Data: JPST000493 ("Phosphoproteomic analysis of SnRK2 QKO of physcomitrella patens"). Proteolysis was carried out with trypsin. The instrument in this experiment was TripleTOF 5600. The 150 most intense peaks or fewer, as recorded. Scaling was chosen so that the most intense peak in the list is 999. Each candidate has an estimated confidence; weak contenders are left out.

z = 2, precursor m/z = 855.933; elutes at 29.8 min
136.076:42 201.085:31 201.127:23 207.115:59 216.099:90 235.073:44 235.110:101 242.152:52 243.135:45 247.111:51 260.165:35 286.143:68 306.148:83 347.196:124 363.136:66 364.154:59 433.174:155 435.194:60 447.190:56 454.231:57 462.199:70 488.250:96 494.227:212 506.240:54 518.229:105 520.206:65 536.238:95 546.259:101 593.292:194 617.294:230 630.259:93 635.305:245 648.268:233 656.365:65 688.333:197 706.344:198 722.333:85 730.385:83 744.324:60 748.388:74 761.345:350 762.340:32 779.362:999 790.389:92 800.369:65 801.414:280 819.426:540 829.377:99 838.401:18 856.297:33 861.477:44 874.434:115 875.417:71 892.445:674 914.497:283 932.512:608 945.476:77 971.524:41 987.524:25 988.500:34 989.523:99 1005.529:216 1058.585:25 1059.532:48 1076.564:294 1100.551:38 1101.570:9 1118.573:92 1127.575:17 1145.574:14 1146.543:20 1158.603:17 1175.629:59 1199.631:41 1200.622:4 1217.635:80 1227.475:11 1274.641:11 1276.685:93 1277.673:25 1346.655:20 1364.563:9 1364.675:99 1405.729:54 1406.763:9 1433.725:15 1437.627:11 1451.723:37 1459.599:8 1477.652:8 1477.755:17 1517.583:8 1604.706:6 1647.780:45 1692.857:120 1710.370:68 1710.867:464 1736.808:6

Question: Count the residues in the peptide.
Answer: It has 16 residues.

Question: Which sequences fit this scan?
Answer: AYAETVALLGEVM[Oxidation]SQL - very strong, 99%

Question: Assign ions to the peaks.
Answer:
- y7, 779.362
- y8, 892.445
- b9, 932.512
- b8, 819.426
- prec, 1710.867
- y7-H2O, 761.345
- y10, 1076.564
- b9-H2O, 914.497
- b8-H2O, 801.414
- b6, 635.305
- b6-H2O, 617.294
- y9, 1005.529
- y4, 494.227
- b7, 706.344
- b7-H2O, 688.333
- y5, 593.292
- int(GEVM[Oxidation]), 433.174
- y3, 347.196
- y8-H2O, 874.434
- b5-H2O, 518.229
- b2, 235.110
- b10, 989.523
- b13, 1364.675
- b5, 536.238
- y12, 1276.685
- b11, 1118.573
- int(SQ), 216.099
- y6, 722.333
- b3, 306.148
- b12, 1217.635
- y8-NH3, 875.417
- int(VM[Oxidation]SQ), 462.199
- int(M[Oxidation]SQ), 363.136
- b4, 435.194
- a2, 207.115
- y11, 1175.629
- y13, 1405.729
- y2-H2O, 242.152
- int(VM[Oxidation]), 247.111
- y10-NH3, 1059.532
- y2-NH3, 243.135
- int(M[Oxidation]S), 235.073
- imm(Y), 136.076
- b10-H2O, 971.524
- b12-H2O, 1199.631
- b11-H2O, 1100.551
- b14, 1451.723
- y2, 260.165
- y9-NH3, 988.500
- y9-H2O, 987.524
- b13-H2O, 1346.655
- y11-NH3, 1158.603
- b14-H2O, 1433.725

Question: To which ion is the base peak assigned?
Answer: The ion y7 accounts for m/z 779.362: the last 7 residues (GEVMSQL), charge 1+.

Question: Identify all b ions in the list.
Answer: b2, b3, b4, b5, b6, b7, b8, b9, b10, b11, b12, b13 and b14.

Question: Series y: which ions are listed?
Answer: y2, y3, y4, y5, y6, y7, y8, y9, y10, y11, y12 and y13.

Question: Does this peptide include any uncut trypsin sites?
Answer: None present.